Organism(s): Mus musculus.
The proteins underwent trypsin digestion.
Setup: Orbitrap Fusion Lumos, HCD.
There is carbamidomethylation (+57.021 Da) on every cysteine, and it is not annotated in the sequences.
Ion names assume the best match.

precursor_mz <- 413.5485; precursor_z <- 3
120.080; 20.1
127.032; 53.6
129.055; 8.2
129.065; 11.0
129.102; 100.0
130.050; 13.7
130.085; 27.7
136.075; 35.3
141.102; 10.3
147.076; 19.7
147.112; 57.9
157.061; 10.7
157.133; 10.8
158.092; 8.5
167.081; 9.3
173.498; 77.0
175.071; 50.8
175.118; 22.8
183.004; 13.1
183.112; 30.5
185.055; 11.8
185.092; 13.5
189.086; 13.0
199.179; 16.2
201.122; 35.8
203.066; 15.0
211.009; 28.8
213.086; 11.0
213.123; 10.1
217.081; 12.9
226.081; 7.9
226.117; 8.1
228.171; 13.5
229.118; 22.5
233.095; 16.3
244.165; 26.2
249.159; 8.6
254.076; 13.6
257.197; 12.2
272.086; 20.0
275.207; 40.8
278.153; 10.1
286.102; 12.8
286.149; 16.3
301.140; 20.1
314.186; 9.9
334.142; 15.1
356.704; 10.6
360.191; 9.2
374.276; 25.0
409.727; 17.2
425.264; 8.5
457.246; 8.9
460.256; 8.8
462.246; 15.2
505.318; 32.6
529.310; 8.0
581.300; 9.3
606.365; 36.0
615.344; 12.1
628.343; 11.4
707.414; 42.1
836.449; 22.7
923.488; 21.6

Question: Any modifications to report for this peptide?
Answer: None.

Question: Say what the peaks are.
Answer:
- 147.112: y1+
- 275.207: y2+
- 374.276: y3+
- 505.318: y4+
- 606.365: y5+
- 707.414: y6+
- 836.449: y7+
- 923.488: y8+
- 462.246: y8++
- 229.118: b2+
- 129.102: y1-H2O+
- 130.085: y1-NH3+
- 257.197: y2-H2O+
- 409.727: y7-H2O++
- 201.122: a2+
- 334.142: int TTM
- 460.256: int TMVK

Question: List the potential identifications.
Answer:
  LDSSETTMVKK, secure, 99%

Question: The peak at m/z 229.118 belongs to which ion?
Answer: m/z 229.118 corresponds to b2+, i.e. the first 2 residues (LD), charge 1+.

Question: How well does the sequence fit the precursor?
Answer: The expected m/z is 413.5481, making the error +1.0 ppm.

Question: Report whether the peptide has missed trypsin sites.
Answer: 1 (after K10).

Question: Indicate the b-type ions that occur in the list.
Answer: b2.